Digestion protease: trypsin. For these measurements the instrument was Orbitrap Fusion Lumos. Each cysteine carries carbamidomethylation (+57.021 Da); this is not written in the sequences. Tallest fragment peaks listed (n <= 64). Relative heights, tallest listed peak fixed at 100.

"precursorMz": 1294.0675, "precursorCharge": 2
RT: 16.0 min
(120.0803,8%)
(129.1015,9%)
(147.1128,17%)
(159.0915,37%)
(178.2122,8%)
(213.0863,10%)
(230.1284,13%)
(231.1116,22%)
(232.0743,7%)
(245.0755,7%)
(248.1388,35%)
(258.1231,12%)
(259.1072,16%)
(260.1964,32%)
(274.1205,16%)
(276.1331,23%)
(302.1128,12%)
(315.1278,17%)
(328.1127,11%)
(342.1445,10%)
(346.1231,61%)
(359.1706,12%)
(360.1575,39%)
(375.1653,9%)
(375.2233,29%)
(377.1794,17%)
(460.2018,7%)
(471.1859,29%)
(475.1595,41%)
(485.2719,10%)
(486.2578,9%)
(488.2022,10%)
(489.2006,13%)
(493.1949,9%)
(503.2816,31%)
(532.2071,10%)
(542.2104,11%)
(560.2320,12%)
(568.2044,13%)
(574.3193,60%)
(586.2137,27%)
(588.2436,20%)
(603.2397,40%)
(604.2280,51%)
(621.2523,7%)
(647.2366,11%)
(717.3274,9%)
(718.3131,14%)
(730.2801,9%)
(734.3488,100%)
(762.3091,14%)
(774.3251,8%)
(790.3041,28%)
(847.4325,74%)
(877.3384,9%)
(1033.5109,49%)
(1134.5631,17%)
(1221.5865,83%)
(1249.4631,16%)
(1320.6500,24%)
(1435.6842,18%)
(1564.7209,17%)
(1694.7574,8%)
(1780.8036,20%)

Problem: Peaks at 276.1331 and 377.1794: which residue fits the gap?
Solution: The distance between the peaks is 101.0463, which fits the residue mass of threonine (T), 101.0477.

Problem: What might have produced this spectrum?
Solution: QFTEDWSEEDVSTWLCAQDLK
Posterior probability: 99%

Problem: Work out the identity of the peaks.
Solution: [(734.3488, "y6"), (1221.5865, "y10"), (847.4325, "y7"), (346.1231, "internal TED"), (574.3193, "y5"), (604.2280, "b5-NH3"), (1033.5109, "y8"), (475.1595, "internal CAQD"), (603.2397, "b5-H2O"), (360.1575, "b3-NH3"), (159.0915, "immonium W"), (248.1388, "a2"), (260.1964, "y2"), (503.2816, "y4"), (375.2233, "y3"), (790.3041, "b6-NH3"), (1320.6500, "y11"), (276.1331, "b2"), (1780.8036, "y15"), (1435.6842, "y12"), (315.1278, "internal AQD"), (1564.7209, "y13"), (377.1794, "b3"), (1134.5631, "y9"), (147.1128, "y1"), (1249.4631, "b10-H2O"), (274.1205, "internal WS"), (259.1072, "b2-NH3"), (489.2006, "b4-NH3"), (258.1231, "b2-H2O"), (302.1128, "internal DW"), (359.1706, "b3-H2O"), (328.1127, "internal TED-H2O"), (485.2719, "y4-H2O"), (486.2578, "y4-NH3"), (129.1015, "y1-H2O"), (717.3274, "y6-NH3"), (877.3384, "b7-NH3"), (493.1949, "internal FTED"), (375.1653, "internal STW"), (120.0803, "immonium F"), (245.0755, "internal ED"), (621.2523, "b5"), (460.2018, "internal WLC"), (232.0743, "internal CA")]